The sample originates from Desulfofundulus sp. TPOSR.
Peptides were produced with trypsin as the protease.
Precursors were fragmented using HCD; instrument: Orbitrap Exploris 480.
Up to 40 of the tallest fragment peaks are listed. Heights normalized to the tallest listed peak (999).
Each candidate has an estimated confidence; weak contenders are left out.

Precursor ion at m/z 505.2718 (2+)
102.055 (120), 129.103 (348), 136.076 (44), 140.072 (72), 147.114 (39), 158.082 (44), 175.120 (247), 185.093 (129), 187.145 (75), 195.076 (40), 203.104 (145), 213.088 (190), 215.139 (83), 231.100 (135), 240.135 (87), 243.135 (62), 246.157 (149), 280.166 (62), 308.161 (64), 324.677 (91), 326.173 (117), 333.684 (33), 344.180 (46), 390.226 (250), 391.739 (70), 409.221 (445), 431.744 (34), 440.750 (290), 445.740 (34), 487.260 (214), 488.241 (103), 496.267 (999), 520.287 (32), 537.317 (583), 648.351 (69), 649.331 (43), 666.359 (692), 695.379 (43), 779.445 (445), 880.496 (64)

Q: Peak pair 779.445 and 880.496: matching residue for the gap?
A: The step is 101.051; threonine (T) has residue mass 101.048 and matches it.

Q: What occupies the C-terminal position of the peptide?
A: Arginine (R).

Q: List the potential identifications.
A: ETLEKYAR
Estimated probability: 99%

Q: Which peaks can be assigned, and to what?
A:
m/z 496.267: parent-H2O 2+
m/z 666.359: y5
m/z 537.317: y4
m/z 409.221: y3
m/z 779.445: y6
m/z 440.750: y7 2+
m/z 390.226: y6 2+
m/z 175.120: y1
m/z 213.088: b2-H2O
m/z 246.157: y2
m/z 203.104: a2
m/z 231.100: b2
m/z 102.055: a1
m/z 326.173: b3-H2O
m/z 324.677: y5-H2O 2+
m/z 215.139: internal-TL
m/z 187.145: internal-TL-CO
m/z 648.351: y5-H2O
m/z 880.496: y7
m/z 243.135: internal-LE
m/z 344.180: b3
m/z 136.076: Imm-Y
m/z 649.331: y5-NH3
m/z 431.744: y7-H2O 2+
m/z 333.684: y5 2+
m/z 520.287: y4-NH3